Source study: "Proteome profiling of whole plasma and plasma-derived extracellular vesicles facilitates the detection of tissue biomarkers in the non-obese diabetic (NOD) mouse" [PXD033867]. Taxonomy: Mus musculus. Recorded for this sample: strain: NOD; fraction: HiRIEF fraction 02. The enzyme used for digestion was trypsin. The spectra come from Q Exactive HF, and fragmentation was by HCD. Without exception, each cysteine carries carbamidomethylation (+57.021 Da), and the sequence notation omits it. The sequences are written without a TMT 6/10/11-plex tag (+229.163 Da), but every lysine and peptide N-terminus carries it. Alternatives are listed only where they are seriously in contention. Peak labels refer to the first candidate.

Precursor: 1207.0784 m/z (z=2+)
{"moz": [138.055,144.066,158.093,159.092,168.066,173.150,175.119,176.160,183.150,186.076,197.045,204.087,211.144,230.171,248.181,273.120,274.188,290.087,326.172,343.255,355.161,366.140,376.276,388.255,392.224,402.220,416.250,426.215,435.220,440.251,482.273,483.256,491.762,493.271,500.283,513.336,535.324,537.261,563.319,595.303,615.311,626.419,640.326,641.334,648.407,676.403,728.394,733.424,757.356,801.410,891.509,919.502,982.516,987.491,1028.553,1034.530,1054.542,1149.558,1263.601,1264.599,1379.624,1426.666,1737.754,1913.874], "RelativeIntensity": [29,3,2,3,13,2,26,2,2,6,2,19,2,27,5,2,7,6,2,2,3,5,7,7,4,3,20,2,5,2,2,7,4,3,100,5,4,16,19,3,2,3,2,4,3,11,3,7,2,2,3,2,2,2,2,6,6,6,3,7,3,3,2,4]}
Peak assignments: 158.093 -> y1-NH3, 159.092 -> immonium W, 175.119 -> y1, 183.150 -> int(PL-CO), 211.144 -> int(PL), 230.171 -> whole tag, 273.120 -> y2-NH3, 326.172 -> int(DPL), 388.255 -> a1, 416.250 -> b1, 482.273 -> y4-H2O, 483.256 -> y4-NH3, 500.283 -> y4, 535.324 -> a2, 563.319 -> b2, 615.311 -> y5, 648.407 -> a3, 676.403 -> b3, 733.424 -> b4, 801.410 -> y7, 891.509 -> a5, 919.502 -> b5, 987.491 -> y8, 1034.530 -> b6, 1149.558 -> b7, 1263.601 -> b8, 1264.599 -> y10, 1379.624 -> y11, 1426.666 -> b9, 1737.754 -> y14, 1913.874 -> b13
Leading candidate: WFLGWDDNYWSVDPLDR 0.99
Mods: only the fixed ones | Monoisotopic mass: 2412.1378 Da | Mass error: +1.8 ppm | Backbone bonds with an ion: 13 of 16 | Measured neutral mass: 2412.142 Da | Residues the ladder does not order: S11-V12, P14-D16